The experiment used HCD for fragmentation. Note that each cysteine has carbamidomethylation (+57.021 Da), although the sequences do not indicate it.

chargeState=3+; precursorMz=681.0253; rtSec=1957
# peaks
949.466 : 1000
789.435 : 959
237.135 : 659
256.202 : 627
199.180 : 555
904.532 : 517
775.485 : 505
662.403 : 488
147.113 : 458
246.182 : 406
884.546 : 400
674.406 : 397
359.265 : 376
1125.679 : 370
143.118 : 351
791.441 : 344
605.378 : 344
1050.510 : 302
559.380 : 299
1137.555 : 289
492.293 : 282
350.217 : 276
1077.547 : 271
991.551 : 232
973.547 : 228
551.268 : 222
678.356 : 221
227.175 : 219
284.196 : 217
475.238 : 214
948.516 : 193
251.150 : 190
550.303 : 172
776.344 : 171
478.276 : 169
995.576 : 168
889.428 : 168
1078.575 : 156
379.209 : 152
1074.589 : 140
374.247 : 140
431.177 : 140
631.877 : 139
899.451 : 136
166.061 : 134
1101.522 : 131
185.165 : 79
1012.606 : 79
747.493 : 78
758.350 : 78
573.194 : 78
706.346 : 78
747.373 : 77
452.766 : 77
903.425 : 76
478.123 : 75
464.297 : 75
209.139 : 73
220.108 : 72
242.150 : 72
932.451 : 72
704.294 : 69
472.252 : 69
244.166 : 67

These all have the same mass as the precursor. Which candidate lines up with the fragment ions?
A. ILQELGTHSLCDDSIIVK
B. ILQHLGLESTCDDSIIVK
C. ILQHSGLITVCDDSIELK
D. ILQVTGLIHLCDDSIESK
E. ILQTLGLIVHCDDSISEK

Pick B, ILQHLGLESTCDDSIIVK. Matched b and y ions: 9 for A, 18 for B, 3 for C, 2 for D and 2 for E.

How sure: 0.99
Assignments:
- 147.113: y1
- 246.182: y2
- 359.265: y3
- 559.380: y5
- 674.406: y6
- 789.435: y7
- 949.466: y8
- 475.238: y8(2+)
- 1050.510: y9
- 1137.555: y10
- 227.175: b2
- 492.293: b4
- 605.378: b5
- 662.403: b6
- 775.485: b7
- 904.532: b8
- 452.766: b8(2+)
- 991.551: b9
- 932.451: y8-17
- 899.451: y16-17(2+)
- 973.547: b9-18
- 1074.589: b10-18
- 199.180: a2
- 464.297: a4
- 747.493: a7
- 242.150: LQ internal
- 251.150: HL internal
- 284.196: LGL internal
- 379.209: LQH internal
- 431.177: DDSI internal
- 478.123: CDDS internal